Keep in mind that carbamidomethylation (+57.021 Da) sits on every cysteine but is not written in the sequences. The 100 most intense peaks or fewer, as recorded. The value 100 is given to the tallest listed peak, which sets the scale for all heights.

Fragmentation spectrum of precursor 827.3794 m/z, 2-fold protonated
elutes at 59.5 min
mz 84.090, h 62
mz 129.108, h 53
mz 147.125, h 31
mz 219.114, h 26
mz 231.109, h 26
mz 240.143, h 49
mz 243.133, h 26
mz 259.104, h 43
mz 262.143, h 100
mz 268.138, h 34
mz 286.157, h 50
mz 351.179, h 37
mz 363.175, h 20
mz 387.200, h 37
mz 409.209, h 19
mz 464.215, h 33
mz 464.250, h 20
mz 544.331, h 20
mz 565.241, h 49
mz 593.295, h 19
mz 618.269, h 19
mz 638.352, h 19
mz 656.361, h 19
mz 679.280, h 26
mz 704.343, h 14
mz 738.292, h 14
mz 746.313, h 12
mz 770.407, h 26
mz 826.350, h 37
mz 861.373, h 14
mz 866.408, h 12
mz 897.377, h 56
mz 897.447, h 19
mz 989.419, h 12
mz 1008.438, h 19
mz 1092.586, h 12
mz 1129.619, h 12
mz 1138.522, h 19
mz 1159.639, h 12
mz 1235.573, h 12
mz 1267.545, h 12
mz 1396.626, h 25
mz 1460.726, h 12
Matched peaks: 262.143 (y2+ +DK), 565.241 (y5+ +TSD), 679.280 (y6+ +N), 897.377 (y8+ +AF), 1138.522 (y10+ +LQ), 1267.545 (y11+ +E), 1396.626 (y12+ +E), 1008.438 (y9-NH3+)
Best match: EKEELQAFNTSDDK
Confidence in the match: 0.90
Modified residues: none | Chemical formula: C69H108N18O29 | Error: -5.3 ppm | Protein match: Small ribosomal subunit protein bS1 (rpsA, P56008) | Species: Helicobacter pylori | Observed mass: 1652.744 Da | Order not shown by the fragments: E1-K2, L5-Q6, A7-F8, T10-D12, D13-K14

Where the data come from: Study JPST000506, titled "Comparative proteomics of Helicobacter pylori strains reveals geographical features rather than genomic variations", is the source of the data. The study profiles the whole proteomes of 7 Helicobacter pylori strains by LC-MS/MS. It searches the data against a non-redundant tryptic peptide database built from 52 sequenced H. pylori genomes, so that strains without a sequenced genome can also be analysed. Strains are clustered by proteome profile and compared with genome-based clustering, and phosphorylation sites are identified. Sample details: organism: Helicobacter pylori. Digestion was done with trypsin.